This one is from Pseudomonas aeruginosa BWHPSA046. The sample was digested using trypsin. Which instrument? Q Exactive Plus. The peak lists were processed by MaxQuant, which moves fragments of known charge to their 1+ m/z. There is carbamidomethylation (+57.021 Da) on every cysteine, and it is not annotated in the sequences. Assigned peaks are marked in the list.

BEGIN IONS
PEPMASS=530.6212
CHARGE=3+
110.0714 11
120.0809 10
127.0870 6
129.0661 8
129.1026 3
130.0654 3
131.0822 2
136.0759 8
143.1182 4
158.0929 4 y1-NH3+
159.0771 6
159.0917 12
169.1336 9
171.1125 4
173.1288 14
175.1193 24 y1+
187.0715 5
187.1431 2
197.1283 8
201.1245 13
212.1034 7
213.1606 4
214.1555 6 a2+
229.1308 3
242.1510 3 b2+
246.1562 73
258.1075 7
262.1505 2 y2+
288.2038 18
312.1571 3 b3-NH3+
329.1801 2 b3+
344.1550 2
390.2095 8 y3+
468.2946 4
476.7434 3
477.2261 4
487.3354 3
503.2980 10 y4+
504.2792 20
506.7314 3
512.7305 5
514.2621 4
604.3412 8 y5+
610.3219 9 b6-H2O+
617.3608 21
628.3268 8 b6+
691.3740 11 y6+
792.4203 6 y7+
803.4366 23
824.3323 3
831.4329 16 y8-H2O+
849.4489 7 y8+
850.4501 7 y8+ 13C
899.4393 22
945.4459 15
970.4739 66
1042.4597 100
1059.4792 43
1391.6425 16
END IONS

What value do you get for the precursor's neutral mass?
Neutral mass: 1588.842 Da; formula: (m/z − 1.00728) × 3.

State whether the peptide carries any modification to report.
Nope.

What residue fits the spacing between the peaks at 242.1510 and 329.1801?
The two peaks differ by 87.0291; this matches serine (S), residue mass 87.0320.

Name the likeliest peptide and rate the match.
QISLADIGTSTIQSR [0.99]

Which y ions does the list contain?
y1, y2, y3, y4, y5, y6, y7 and y8.

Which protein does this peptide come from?
Molybdenum cofactor biosynthesis protein B (moaB2, Q9HZH7), residues 109 to 123.

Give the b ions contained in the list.
b2, b3 and b6.

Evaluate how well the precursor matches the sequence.
We calculate m/z 530.6213, so the error is -0.2 ppm.